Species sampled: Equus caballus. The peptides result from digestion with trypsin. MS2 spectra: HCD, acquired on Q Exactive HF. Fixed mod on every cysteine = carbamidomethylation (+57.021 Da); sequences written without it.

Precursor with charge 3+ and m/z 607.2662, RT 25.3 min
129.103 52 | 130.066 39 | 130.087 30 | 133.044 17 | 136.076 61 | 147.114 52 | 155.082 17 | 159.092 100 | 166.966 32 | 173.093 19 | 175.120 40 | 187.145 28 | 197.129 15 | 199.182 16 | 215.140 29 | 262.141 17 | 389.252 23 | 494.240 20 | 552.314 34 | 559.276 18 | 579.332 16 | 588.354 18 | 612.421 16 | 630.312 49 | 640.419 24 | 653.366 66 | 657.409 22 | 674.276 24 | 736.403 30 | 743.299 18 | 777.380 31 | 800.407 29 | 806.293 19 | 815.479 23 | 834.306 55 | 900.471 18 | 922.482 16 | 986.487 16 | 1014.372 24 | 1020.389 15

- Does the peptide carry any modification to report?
  Yes, modified as follows: oxidation on M9.

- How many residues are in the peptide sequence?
  The peptide is 14 residues long.

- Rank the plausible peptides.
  {"ERDSEGCWM(+15.99)TYTLR": 0.99}

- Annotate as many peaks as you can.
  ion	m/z
Imm-C(cam)	133.04
Imm-Y	136.08
Imm-W	159.09
y1	175.12
y3	389.25
y4	552.31
y5	653.37
b6	674.28
y6-CH4SO	736.40
y6	800.41
b7	834.31
y7-CH4SO	922.48
y7	986.49
b8	1020.39

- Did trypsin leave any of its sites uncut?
  Missed after R2; count 1.

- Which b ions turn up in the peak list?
  b6, b7 and b8.